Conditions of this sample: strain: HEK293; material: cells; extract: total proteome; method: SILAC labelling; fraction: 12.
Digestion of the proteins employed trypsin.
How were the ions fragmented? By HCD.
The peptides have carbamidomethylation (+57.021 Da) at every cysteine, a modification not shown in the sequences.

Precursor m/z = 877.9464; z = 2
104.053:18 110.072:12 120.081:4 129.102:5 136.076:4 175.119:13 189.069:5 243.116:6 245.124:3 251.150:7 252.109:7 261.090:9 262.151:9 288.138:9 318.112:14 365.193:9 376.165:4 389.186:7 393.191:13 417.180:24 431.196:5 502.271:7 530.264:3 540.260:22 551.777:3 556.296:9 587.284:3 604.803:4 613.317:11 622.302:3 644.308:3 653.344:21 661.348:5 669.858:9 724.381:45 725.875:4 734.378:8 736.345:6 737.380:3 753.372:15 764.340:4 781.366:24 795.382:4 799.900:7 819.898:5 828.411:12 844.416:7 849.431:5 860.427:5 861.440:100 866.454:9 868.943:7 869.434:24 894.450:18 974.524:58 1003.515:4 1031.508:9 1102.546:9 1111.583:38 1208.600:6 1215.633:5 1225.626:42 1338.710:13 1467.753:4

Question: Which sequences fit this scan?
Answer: VGMEINHLHALFMSR - 99%

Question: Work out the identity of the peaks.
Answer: 861.440 y7 | 974.524 y8 | 724.381 y6 | 1225.626 y10 | 1111.583 y9 | 417.180 b4 | 869.434 precursor-17^2 | 781.366 b7 | 540.260 y4 | 653.344 y5 | 894.450 b8 | 104.053 immonium M | 753.372 a7 | 318.112 int GME | 1338.710 y11 | 393.191 y3 | 175.119 y1 | 110.072 immonium H | 828.411 y14^2 | 613.317 y10^2 | 261.090 int ME | 288.138 b3 | 365.193 int INH | 1031.508 b9 | 262.151 y2 | 1102.546 b10 | 866.454 a8 | 556.296 y9^2 | 669.858 y11^2 | 734.378 y12^2 | 389.186 a4 | 844.416 y7-17 | 868.943 precursor-18^2 | 251.150 int HL | 252.109 int NH | 502.271 a5 | 799.900 y13^2 | 1208.600 y10-17 | 1215.633 b11 | 661.348 y11-17^2 | 819.898 y14-17^2 | 431.196 int GMEI | 189.069 int GM | 129.102 a2 | 764.340 b7-17 | 604.803 y10-17^2 | 376.165 y3-17 | 120.081 immonium F | 1467.753 y12 | 1003.515 a9 | 644.308 b6 | 530.264 b5 | 245.124 y2-17 | 551.777 b10^2

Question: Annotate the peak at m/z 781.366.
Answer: m/z 781.366 represents b7, namely the first 7 residues (VGMEINH), charge 1+.

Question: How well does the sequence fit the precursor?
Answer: Using the theoretical m/z of 877.9451, one obtains an error of +1.5 ppm.